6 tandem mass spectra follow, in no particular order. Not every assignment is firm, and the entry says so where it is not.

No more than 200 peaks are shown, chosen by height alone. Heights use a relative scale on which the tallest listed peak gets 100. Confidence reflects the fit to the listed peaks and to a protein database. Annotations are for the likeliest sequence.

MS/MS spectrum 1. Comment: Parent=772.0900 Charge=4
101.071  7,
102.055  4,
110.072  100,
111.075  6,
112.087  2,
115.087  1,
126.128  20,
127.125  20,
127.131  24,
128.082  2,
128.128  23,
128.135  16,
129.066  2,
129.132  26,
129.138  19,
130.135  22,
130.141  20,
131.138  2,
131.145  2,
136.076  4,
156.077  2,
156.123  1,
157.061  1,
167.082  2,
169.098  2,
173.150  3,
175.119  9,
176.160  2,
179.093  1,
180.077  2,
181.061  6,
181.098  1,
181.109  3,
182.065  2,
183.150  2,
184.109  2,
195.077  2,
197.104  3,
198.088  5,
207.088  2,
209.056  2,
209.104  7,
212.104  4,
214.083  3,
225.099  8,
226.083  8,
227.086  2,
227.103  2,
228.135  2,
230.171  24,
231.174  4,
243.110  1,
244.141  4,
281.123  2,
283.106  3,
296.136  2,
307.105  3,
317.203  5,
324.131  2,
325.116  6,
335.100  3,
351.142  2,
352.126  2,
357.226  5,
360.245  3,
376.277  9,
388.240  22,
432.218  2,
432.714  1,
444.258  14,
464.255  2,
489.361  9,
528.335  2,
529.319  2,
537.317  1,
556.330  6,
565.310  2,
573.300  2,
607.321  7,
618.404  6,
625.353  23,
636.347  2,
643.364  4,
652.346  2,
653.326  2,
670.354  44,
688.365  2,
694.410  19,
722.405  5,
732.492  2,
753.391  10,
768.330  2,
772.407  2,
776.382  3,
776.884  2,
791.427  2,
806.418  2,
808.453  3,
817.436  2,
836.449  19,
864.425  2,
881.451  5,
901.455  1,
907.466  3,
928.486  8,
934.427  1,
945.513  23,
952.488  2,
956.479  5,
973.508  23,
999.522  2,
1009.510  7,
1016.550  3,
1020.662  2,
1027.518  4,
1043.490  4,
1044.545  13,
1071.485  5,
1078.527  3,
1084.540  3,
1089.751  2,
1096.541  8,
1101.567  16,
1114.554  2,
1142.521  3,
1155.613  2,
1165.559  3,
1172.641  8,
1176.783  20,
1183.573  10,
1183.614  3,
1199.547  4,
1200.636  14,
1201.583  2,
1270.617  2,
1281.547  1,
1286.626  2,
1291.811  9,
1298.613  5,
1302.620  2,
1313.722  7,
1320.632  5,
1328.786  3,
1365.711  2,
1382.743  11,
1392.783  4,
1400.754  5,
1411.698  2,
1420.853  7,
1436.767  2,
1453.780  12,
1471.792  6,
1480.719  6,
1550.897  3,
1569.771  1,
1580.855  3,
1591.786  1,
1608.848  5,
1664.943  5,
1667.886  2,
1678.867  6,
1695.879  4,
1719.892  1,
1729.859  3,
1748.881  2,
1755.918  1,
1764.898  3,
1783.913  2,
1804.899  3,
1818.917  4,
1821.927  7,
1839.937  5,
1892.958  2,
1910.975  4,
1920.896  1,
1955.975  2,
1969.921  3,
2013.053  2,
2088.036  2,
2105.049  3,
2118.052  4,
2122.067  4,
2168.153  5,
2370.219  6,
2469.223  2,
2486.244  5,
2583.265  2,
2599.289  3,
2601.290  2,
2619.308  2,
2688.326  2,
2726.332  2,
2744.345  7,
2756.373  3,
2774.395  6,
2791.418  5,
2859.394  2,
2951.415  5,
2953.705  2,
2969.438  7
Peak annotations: imm(Q) at 101.071 | imm(E) at 102.055 | imm(H) at 110.072 | imm(H) M+1 at 111.075 | imm(R-NH3) at 112.087 | tag reporter at 126.128 | tag reporter at 127.125 | tag reporter at 127.131 | tag reporter at 128.128 | tag reporter at 128.135 | internal-AG at 129.066 | tag reporter at 129.132 | tag reporter at 129.138 | tag reporter at 130.135 | tag reporter at 130.141 | tag reporter at 131.138 | tag reporter at 131.145 | internal-AP at 169.098 | y1 at 175.119 | internal-HA-CO at 181.109 | internal-PN-CO at 184.109 | internal-HS-CO at 197.104 | internal-HS-H2O at 207.088 | internal-HA at 209.104 | internal-PN at 212.104 | internal-HS at 225.099 | internal-PE at 227.103 | internal-AGV at 228.135 | intact tag at 230.171 | intact tag M+1 at 231.174 | y2-H3PO4 at 244.141 | internal-SAH at 296.136 | b1 at 317.203 | y3-H3PO4 at 357.226 | a2 at 360.245 | b2 at 388.240 | y4-H3PO4 at 444.258 | a4 at 528.335 | b4 at 556.330 | y5-H3PO4 at 573.300 | b5-H3PO4 at 625.353 | y6-H3PO4 at 670.354 | b6-H3PO4 at 722.405 | y6 at 768.330 | b14-H2O++ at 776.382 | b14-H2O++ M+1 at 776.884 | b7-H3PO4 at 836.449 | b7 at 934.427 | b8-H3PO4 at 973.508 | a8 at 1043.490 | b9-H3PO4 at 1044.545 | b8 at 1071.485 | b10-H3PO4 at 1101.567 | b9 at 1142.521 | b10 at 1199.547 | b11-H3PO4 at 1200.636 | a11 at 1270.617 | y12-H3PO4 at 1281.547 | b11 at 1298.613 | b12-H3PO4 at 1313.722 | b13-H3PO4 at 1400.754 | b12 at 1411.698 | b14-H3PO4 at 1471.792 | b13-H2O at 1480.719 | b14 at 1569.771 | b15-H3PO4 at 1608.848 | b16-H3PO4 at 1695.879 | b18-H3PO4 at 1839.937 | b19-H3PO4 at 1910.975 | b18-NH3 at 1920.896
Proposed sequence: (tmt)-SAPAS(ph)PNHAGVLSAHSSGAQT(ph)PESLS(ph)R (uncertain, 45%) or (tmt)-SAPAS(ph)PNHAGVLSAHSS(ph)GAQTPESLS(ph)R (uncertain, 40%) or (tmt)-SAPAS(ph)PNHAGVLSAHS(ph)SGAQTPESLS(ph)R (outside chance, 10%)
Protein's organism: Homo sapiens

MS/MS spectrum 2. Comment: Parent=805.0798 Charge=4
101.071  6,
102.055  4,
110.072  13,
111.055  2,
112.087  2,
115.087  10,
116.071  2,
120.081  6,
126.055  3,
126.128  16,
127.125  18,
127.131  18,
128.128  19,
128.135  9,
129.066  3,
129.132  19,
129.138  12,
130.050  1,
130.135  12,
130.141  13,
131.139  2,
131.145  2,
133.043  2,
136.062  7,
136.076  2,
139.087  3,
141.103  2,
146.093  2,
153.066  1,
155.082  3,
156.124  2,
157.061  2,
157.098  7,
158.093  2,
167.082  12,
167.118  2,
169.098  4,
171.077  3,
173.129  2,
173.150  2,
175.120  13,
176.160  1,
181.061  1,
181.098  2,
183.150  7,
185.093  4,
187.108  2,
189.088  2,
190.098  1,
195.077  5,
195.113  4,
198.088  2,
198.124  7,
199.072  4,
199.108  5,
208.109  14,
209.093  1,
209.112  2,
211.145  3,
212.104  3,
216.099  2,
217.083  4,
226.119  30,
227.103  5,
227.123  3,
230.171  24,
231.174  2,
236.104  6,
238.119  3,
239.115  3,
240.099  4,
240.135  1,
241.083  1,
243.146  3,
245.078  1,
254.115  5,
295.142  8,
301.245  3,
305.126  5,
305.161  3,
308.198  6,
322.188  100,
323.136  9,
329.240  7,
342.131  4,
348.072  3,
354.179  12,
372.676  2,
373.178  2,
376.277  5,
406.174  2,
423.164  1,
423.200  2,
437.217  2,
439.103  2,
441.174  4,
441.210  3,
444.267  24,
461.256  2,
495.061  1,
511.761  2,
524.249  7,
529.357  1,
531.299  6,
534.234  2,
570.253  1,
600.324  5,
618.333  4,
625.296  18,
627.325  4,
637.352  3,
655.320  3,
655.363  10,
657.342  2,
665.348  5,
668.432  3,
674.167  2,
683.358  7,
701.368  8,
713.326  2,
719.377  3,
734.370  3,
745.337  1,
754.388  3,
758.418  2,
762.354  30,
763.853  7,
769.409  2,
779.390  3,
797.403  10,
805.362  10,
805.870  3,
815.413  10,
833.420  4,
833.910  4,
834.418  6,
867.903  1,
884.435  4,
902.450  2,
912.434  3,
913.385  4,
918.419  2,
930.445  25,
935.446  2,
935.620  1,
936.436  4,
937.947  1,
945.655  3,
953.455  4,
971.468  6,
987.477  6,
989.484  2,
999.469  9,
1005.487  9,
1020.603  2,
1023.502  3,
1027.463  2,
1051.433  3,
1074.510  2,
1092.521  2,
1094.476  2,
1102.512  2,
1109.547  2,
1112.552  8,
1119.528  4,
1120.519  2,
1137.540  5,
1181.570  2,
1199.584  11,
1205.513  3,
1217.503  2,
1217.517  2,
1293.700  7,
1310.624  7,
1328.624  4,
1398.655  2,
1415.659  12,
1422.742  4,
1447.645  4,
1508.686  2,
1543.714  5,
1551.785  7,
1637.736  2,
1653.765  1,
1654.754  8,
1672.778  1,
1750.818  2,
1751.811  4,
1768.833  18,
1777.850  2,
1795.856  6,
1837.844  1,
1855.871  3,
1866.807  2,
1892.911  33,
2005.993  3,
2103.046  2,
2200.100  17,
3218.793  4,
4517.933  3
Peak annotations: imm(Q) at 101.071 | imm(E) at 102.055 | imm(H) at 110.072 | imm(R-NH3) at 112.087 | imm(F) at 120.081 | tag reporter at 126.128 | tag reporter at 127.125 | tag reporter at 127.131 | tag reporter at 128.128 | tag reporter at 128.135 | tag reporter at 129.132 | tag reporter at 129.138 | tag reporter at 130.135 | tag reporter at 130.141 | tag reporter at 131.139 | tag reporter at 131.145 | internal-PA-CO at 141.103 | y1-NH3 at 158.093 | internal-PA at 169.098 | internal-ST-H2O at 171.077 | y1 at 175.120 | internal-ST at 189.088 | internal-TN-H2O at 198.088 | internal-PQ-CO at 198.124 | internal-SE-H2O at 199.072 | internal-TN at 216.099 | internal-SE at 217.083 | internal-PQ at 226.119 | internal-PQ M+1 at 227.123 | intact tag at 230.171 | intact tag M+1 at 231.174 | internal-HT at 239.115 | y4-NH3++ at 254.115 | a1 at 301.245 | y2-NH3 at 305.161 | y2 at 322.188 | b1 at 329.240 | internal-PQQ at 354.179 | y6-H2O++ at 372.676 | y6-H2O++ M+1 at 373.178 | y3 at 437.217 | internal-HTSD at 441.174 | internal-PQQS at 441.210 | b2 at 444.267 | y4 at 524.249 | b3 at 531.299 | internal-PQQSE at 570.253 | b4-H2O at 600.324 | b4 at 618.333 | y5 at 625.296 | b5-H2O at 701.368 | b5 at 719.377 | y6 at 762.354 | b6-H2O at 815.413 | b6 at 833.420 | b7-H2O at 902.450 | y8-H2O at 912.434 | y8 at 930.445 | b8-H3PO4 at 989.484 | y9-H3PO4 at 999.469 | y10-H3PO4 at 1112.552 | y11-H3PO4 at 1199.584 | y12-H3PO4 at 1328.624 | y13-H3PO4 at 1415.659 | y14-H3PO4 at 1543.714 | y16-H3PO4 at 1768.833 | y16 at 1866.807
Proposed sequence: (tmt)-VDSSTNSS(ph)PS(ph)PQQSESLS(ph)PAHTSDFR (favoured, 65%) or (tmt)-VDSSTNS(ph)S(ph)PSPQQSESLS(ph)PAHTSDFR (outside chance, 20%) or (tmt)-VDSSTNS(ph)SPS(ph)PQQSESLS(ph)PAHTSDFR (outside chance, 15%)
Protein's organism: Homo sapiens

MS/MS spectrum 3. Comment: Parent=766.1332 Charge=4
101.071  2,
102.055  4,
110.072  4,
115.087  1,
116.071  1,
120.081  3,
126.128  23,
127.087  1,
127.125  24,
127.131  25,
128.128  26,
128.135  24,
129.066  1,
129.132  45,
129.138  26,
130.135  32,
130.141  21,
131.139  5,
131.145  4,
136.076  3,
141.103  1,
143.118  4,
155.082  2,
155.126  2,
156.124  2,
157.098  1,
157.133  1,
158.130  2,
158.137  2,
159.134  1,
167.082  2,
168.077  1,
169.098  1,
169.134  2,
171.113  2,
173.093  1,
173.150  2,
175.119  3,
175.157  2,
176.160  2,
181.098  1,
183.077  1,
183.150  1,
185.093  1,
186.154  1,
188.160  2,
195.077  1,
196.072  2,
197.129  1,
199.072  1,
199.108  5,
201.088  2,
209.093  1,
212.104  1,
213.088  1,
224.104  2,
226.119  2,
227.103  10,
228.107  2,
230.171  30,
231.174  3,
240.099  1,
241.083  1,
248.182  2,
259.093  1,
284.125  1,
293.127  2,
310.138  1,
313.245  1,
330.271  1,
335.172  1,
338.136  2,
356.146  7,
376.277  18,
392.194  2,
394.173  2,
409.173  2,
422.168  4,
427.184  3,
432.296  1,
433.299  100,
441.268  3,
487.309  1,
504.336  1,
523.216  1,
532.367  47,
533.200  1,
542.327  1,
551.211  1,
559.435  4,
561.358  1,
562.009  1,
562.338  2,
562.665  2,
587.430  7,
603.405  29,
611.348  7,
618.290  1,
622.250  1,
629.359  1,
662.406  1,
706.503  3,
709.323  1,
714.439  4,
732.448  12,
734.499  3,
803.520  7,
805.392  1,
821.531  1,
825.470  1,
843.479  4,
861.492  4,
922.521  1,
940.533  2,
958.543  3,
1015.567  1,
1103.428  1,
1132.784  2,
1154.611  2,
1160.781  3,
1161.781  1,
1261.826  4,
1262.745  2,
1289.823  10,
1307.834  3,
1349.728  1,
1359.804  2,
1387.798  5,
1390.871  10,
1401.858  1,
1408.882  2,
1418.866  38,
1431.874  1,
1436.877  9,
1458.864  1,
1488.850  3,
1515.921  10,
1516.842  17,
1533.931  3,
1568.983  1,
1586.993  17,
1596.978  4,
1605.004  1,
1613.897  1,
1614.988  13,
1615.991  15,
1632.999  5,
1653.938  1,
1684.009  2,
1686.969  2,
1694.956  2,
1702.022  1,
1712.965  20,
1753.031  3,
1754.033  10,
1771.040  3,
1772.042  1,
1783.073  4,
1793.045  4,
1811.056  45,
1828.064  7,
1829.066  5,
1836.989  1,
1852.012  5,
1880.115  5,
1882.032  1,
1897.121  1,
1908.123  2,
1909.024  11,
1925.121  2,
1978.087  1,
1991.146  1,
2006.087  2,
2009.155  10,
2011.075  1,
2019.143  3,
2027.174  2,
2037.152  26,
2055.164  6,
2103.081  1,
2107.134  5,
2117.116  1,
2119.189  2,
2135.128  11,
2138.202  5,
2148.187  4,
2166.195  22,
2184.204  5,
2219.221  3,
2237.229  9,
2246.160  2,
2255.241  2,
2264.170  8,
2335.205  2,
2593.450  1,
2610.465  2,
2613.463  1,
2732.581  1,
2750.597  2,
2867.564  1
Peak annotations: imm(E) at 102.055 | imm(F) at 120.081 | tag reporter at 126.128 | internal-GP-CO at 127.087 | tag reporter at 127.125 | tag reporter at 127.131 | tag reporter at 128.128 | tag reporter at 128.135 | tag reporter at 129.132 | tag reporter at 129.138 | tag reporter at 130.135 | tag reporter at 130.141 | tag reporter at 131.139 | tag reporter at 131.145 | internal-AV-CO at 143.118 | internal-GP at 155.082 | internal-VG at 157.098 | internal-PV-CO at 169.134 | internal-AV at 171.113 | internal-EA-CO at 173.093 | internal-EA-H2O at 183.077 | internal-PV at 197.129 | internal-EP-CO at 199.108 | internal-EA at 201.088 | internal-EP-H2O at 209.093 | internal-EP at 227.103 | internal-EP M+1 at 228.107 | intact tag at 230.171 | intact tag M+1 at 231.174 | internal-EE-H2O at 241.083 | internal-EE at 259.093 | internal-GPE at 284.125 | internal-EEP-H2O at 338.136 | internal-EEP at 356.146 | y1 at 376.277 | internal-PEEA at 427.184 | y2 at 433.299 | internal-K(tmt)E at 487.309 | y3 at 532.367 | a1 at 559.435 | b1 at 587.430 | y4 at 603.405 | a2 at 706.503 | y5-H2O at 714.439 | y5 at 732.448 | b2 at 734.499 | b3-H3PO4 at 803.520 | y6-H2O at 843.479 | y6 at 861.492 | y7-H2O at 940.533 | y7 at 958.543 | y8 at 1015.567 | b4-H3PO4 at 1160.781 | b4-H3PO4 M+1 at 1161.781 | b5-H3PO4 at 1289.823 | a5 at 1359.804 | b5 at 1387.798 | b6-H3PO4 at 1418.866 | a6 at 1488.850 | b7-H3PO4 at 1515.921 | b6 at 1516.842 | b7 at 1613.897 | b8-H3PO4 at 1614.988 | b8-H3PO4 M+1 at 1615.991 | b8-H2O at 1694.956 | b8 at 1712.965
Proposed sequence: (tmt)-K(tmt)FS(ph)K(tmt)EEPVS(ph)S(ph)GPEEAVGK(tmt) (secure, 99%)
Molecular formula: C115[13C]16H216N25[15N]4O47P3
Monoisotopic mass: 3060.5034 Da
Bond coverage: 14 of 17
Protein's organism: Homo sapiens

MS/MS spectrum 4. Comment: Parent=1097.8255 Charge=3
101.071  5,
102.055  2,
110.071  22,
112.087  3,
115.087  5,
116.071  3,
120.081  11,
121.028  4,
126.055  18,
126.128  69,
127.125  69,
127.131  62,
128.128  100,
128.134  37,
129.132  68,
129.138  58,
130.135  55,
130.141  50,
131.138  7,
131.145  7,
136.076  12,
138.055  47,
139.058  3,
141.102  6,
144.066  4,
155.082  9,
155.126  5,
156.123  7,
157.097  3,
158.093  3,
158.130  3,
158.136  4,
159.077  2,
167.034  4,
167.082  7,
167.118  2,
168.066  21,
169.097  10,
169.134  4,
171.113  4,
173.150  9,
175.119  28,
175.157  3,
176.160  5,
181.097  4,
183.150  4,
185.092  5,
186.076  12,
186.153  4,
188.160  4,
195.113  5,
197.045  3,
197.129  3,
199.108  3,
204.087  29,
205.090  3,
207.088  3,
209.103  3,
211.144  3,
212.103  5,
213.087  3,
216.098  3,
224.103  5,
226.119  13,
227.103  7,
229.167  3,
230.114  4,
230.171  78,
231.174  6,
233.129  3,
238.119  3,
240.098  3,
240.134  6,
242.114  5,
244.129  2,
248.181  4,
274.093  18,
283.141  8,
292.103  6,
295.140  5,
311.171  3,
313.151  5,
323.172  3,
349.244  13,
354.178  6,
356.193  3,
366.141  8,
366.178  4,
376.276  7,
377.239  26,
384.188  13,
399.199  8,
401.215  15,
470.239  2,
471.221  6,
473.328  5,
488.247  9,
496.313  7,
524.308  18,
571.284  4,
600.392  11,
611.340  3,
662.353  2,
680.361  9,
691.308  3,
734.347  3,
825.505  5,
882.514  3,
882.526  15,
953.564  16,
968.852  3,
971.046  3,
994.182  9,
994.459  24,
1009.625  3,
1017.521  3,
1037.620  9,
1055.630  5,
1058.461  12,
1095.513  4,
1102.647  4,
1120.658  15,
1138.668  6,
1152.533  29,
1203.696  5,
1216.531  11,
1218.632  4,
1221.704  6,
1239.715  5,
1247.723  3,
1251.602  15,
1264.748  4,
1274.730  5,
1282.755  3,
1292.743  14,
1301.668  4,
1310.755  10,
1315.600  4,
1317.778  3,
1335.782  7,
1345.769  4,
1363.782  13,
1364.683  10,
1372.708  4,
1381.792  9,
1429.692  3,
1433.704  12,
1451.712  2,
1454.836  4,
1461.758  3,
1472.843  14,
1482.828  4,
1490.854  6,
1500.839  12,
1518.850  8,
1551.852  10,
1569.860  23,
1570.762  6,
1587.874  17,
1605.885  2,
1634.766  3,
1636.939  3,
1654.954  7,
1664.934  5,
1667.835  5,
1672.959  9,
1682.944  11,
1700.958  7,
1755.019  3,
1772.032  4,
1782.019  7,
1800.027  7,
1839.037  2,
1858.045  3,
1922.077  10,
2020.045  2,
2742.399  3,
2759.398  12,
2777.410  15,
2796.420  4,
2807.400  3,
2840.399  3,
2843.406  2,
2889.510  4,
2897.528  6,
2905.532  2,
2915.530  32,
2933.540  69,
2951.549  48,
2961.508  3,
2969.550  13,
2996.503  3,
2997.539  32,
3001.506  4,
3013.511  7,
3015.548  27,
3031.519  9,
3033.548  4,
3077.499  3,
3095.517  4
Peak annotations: imm(E) at 102.055 | imm(H) at 110.071 | imm(R-NH3) at 112.087 | imm(F) at 120.081 | tag reporter at 126.128 | tag reporter at 127.125 | tag reporter at 127.131 | tag reporter at 128.128 | tag reporter at 128.134 | tag reporter at 129.132 | tag reporter at 129.138 | tag reporter at 130.135 | tag reporter at 130.141 | tag reporter at 131.138 | tag reporter at 131.145 | imm(Y) at 136.076 | y1-NH3 at 158.093 | y1 at 175.119 | intact tag at 230.171 | intact tag M+1 at 231.174 | a1 at 349.244 | b1 at 377.239 | y3-NH3 at 384.188 | y3 at 401.215 | y4-H2O at 470.239 | y4-NH3 at 471.221 | y4 at 488.247 | a2 at 496.313 | b2 at 524.308 | y5-CH4SO at 571.284 | b3 at 611.340 | b4-H2O at 680.361 | y6-CH4SO at 734.347 | y8-CH4SO at 994.459 | b5-H2O at 1037.620 | b5 at 1055.630 | y8 at 1058.461 | b6-H2O at 1138.668 | b7-H3PO4 at 1239.715 | b8-H3PO4 at 1310.755 | b9-H3PO4 at 1381.792 | b9-H2O at 1461.758 | b10-H3PO4 at 1518.850
Proposed sequence: (tmt)-FFSSK(tmt)TT(ph)AAHS(ph)LVGT(ph)PYYM(ox)SPER (outside chance, 30%) or (tmt)-FFSSK(tmt)T(ph)TAAHS(ph)LVGT(ph)PYYM(ox)SPER (outside chance, 25%)

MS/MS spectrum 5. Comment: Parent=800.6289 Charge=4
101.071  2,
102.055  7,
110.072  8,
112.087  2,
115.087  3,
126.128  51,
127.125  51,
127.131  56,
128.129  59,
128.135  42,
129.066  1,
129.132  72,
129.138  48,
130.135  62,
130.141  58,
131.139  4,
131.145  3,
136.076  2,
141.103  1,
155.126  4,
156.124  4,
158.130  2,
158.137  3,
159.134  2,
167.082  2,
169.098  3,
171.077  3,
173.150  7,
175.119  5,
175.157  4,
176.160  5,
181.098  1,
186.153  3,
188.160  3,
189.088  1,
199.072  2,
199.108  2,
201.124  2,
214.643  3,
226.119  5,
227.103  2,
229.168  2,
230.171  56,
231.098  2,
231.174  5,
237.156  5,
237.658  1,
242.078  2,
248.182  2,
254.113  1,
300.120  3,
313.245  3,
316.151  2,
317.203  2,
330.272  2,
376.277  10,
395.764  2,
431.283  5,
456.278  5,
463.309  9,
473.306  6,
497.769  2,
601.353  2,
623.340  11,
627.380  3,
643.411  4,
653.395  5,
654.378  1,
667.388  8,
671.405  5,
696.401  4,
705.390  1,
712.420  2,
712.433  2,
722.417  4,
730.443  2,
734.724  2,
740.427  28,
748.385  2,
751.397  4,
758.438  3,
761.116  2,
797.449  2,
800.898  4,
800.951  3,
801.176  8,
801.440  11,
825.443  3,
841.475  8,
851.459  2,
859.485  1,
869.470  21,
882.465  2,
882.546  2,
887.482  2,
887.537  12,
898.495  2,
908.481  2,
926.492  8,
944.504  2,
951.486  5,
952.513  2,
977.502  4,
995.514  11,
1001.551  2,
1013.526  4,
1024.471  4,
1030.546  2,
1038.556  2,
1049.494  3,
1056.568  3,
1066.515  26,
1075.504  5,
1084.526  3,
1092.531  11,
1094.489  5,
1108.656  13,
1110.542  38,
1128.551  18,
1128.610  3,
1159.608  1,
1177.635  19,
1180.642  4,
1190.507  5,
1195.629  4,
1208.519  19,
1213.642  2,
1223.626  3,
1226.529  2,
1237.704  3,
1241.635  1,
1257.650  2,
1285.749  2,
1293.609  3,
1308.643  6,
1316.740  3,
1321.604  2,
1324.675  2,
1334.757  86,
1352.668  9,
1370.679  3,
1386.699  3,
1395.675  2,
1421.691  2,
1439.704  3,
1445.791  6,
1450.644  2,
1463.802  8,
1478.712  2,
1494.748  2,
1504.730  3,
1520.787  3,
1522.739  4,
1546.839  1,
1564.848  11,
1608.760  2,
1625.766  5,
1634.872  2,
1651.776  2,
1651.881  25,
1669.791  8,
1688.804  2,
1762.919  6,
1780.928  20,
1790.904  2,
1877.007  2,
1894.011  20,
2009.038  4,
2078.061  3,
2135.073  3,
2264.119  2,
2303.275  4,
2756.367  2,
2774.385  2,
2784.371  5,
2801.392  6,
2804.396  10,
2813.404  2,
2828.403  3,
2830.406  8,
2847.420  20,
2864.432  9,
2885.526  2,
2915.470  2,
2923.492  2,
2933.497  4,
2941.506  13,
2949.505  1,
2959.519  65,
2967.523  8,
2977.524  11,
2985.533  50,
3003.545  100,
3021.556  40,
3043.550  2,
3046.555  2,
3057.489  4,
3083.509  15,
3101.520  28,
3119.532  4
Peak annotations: imm(Q) at 101.071 | imm(E) at 102.055 | imm(R-NH3) at 112.087 | tag reporter at 126.128 | tag reporter at 127.125 | tag reporter at 127.131 | tag reporter at 128.129 | tag reporter at 128.135 | tag reporter at 129.132 | tag reporter at 129.138 | tag reporter at 130.135 | tag reporter at 130.141 | tag reporter at 131.139 | tag reporter at 131.145 | intact tag at 230.171 | intact tag M+1 at 231.174 | b2++ at 237.156 | b2++ M+1 at 237.658 | b1 at 317.203 | y1 at 376.277 | b2-NH3 at 456.278 | y2 at 463.309 | b2 at 473.306 | y3 at 623.340 | a4 at 643.411 | b4-H2O at 653.395 | b4-NH3 at 654.378 | b4 at 671.405 | internal-PQ(deam)K(tmt)Q at 712.420 | a5 at 730.443 | b5-H2O at 740.427 | y4 at 751.397 | b5 at 758.438 | a6 at 859.485 | b6-H2O at 869.470 | b6 at 887.482 | b7-H2O at 926.492 | b7 at 944.504 | b8-H3PO4 at 1013.526 | y5 at 1108.656 | b9-H3PO4 at 1128.551 | b9-H2O at 1208.519 | b9 at 1226.529 | y6 at 1237.704 | b10-H3PO4 at 1241.635 | y7-H2O at 1316.740 | b10-H2O at 1321.604 | y7 at 1334.757 | b11-H3PO4 at 1370.679 | y8-H2O at 1445.791 | b11-H2O at 1450.644 | y8 at 1463.802 | y9-H2O at 1546.839 | y9 at 1564.848 | y11-H3PO4 at 1762.919
Proposed sequence: (tmt)-SRPTSEGS(ph)DIES(ph)TEPQ(deam)K(tmt)QC(cam)SK(tmt) (probable, 90%)
Molecular formula: C117[13C]12H216N31[15N]3O53P2S
Monoisotopic mass: 3198.4762 Da
Bond coverage: 16 of 20
Protein's organism: Homo sapiens

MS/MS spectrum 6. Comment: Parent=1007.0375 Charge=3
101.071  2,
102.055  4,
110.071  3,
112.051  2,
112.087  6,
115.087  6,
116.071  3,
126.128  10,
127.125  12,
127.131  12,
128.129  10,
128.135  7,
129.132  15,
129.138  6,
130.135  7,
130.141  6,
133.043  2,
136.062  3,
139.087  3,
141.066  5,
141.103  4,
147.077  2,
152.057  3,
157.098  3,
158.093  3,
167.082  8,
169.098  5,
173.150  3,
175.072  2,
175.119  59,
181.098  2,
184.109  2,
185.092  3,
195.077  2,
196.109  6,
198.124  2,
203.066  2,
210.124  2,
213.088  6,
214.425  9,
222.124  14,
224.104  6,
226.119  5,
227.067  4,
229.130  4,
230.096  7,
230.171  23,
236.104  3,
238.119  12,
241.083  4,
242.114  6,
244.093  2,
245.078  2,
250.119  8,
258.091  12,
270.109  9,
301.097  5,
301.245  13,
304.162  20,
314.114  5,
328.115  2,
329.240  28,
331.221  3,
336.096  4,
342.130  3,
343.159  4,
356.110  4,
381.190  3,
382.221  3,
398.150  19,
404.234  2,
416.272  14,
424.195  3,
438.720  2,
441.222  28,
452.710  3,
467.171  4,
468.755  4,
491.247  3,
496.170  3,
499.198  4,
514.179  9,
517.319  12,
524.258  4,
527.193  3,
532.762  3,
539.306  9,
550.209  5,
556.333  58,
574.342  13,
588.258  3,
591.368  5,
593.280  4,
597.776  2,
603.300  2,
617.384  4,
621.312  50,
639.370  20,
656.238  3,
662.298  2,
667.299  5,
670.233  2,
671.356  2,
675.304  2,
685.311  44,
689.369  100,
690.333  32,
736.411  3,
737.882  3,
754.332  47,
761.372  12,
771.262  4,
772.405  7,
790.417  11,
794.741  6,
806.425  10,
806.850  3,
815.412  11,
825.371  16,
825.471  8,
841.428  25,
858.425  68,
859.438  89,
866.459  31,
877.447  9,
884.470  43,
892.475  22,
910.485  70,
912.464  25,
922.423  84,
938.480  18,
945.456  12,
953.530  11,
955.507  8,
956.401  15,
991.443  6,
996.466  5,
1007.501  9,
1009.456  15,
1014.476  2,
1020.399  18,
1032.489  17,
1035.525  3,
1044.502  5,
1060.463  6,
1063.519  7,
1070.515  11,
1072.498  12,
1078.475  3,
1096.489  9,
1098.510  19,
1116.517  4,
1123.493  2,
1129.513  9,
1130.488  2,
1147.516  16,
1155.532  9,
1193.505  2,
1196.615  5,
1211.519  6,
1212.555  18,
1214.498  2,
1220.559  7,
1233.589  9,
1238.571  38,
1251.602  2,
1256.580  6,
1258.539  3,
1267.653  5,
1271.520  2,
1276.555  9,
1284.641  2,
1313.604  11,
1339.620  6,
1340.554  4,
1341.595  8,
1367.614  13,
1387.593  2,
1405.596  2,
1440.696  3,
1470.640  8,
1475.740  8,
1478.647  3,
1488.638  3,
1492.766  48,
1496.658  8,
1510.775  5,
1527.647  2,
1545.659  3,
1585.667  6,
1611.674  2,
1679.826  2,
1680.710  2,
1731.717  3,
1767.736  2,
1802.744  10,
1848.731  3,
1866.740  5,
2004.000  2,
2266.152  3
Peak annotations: imm(E) at 102.055 | imm(H) at 110.071 | imm(R-NH3) at 112.087 | tag reporter at 126.128 | tag reporter at 127.125 | tag reporter at 127.131 | tag reporter at 128.129 | tag reporter at 128.135 | tag reporter at 129.132 | tag reporter at 129.138 | tag reporter at 130.135 | tag reporter at 130.141 | imm(C(cam)) at 133.043 | y1-NH3 at 158.093 | y1 at 175.119 | intact tag at 230.171 | a1 at 301.245 | y2 at 304.162 | b1 at 329.240 | internal-PAS(ph) at 336.096 | y5++ at 343.159 | b2 at 416.272 | y3-NH3 at 424.195 | y3 at 441.222 | b3 at 517.319 | y4-CH4SO at 524.258 | b4-H2O at 556.333 | b4 at 574.342 | y4 at 588.258 | y5-CH4SO at 621.312 | y5-H2O at 667.299 | b5-H2O at 671.356 | y5 at 685.311 | b5 at 689.369 | y6-H3PO4 at 754.332 | b6-H2O at 772.405 | b6 at 790.417 | y7-H3PO4 at 825.371 | b7-H3PO4 at 859.438 | y8-H3PO4 at 922.423 | y8-CH4SO at 956.401 | y9-H3PO4 at 1009.456 | y8 at 1020.399 | y10-H3PO4 at 1096.489 | b9-H3PO4 at 1116.517 | y11-H3PO4 at 1211.519 | b9 at 1214.498 | b10 at 1271.520 | y12-H3PO4 at 1340.554
Proposed sequence: (tmt)-VSTGDTS(ph)PC(cam)GT(ph)EEDSSPAS(ph)PM(ox)HER (probable, 95%)
Molecular formula: C107[13C]4H179N31[15N]O56P3S2
Monoisotopic mass: 3018.0902 Da
Bond coverage: 14 of 23
Protein's organism: Homo sapiens

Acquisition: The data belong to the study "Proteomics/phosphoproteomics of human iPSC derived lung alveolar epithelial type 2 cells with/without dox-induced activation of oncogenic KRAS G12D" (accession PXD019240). Species sampled: Homo sapiens. Peptides were generated by digestion with trypsin. Mass spectrometer: Q Exactive HF-X. These are deconvoluted peaks, so an ion of higher charge, the precursor included, can appear at its 1+ m/z.